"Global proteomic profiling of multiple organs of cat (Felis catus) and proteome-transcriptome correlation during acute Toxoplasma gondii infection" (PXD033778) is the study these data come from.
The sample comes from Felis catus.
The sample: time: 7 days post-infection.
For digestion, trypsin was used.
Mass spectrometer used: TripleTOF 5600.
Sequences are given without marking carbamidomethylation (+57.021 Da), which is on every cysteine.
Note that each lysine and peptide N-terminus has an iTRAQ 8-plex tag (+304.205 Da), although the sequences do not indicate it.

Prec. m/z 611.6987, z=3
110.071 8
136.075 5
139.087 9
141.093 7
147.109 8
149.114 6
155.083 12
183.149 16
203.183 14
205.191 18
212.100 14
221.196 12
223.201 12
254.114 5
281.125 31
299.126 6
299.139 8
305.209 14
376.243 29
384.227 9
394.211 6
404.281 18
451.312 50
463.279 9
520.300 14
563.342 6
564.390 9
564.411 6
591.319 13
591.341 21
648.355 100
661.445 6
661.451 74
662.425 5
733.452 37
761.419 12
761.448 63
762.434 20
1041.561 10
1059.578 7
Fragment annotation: b5+ at 648.36; y3+ at 661.45; b6+ at 761.45; y1+ at 451.31; a6+ at 733.45; b1+ at 376.24; b4+ at 591.34; b3+ at 520.30; whole tag at 305.21; b10-H2O+ at 1041.56; b2+ at 463.28; b10+ at 1059.58; a4+ at 563.34; y2+ at 564.41
ID: ASGAGLPGGSLPIK
Probability: 90%
Modified residues: only the fixed ones | Calculated mass: 1832.0981 Da | Explained intensity: 60% | Bond coverage: 10 of 13 | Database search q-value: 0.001 | Organism: Felis catus | Measured neutral mass: 1832.074 Da